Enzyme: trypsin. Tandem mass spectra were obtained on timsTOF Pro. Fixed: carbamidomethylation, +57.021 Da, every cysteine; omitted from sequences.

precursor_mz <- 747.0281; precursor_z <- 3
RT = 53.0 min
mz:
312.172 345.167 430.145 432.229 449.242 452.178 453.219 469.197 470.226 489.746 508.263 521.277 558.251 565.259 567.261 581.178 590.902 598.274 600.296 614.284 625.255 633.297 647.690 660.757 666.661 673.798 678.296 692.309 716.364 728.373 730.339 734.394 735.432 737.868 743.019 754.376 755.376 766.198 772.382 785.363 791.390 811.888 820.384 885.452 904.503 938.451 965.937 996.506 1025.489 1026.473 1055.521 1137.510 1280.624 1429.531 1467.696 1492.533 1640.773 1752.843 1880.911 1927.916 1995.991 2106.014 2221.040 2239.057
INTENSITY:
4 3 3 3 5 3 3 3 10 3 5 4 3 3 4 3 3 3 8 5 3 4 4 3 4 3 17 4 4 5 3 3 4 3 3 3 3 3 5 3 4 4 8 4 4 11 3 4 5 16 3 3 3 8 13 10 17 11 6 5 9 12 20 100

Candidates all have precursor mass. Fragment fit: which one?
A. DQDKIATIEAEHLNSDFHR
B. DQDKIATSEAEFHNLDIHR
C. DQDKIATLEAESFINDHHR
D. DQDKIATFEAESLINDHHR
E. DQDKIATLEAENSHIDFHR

DQDKIATLEAESFINDHHR, choice C. Matching b and y ions: 10 for A, 8 for B, 14 for C, 11 for D and 10 for E.

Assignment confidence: almost certain, 99%
Peak annotations:
312.172 y2
449.242 y3
678.296 y5
791.390 y6
938.451 y7
1025.489 y8
1467.696 y12
820.384 y14^2
1752.843 y15
1995.991 y17
600.296 b5
772.382 b7
885.452 b8
1927.916 b17
1137.510 y9-NH3
811.888 y14-NH3^2
2106.014 y18-H2O
469.197 b4-H2O
754.376 b7-H2O
996.506 b9-H2O
2239.057 precursor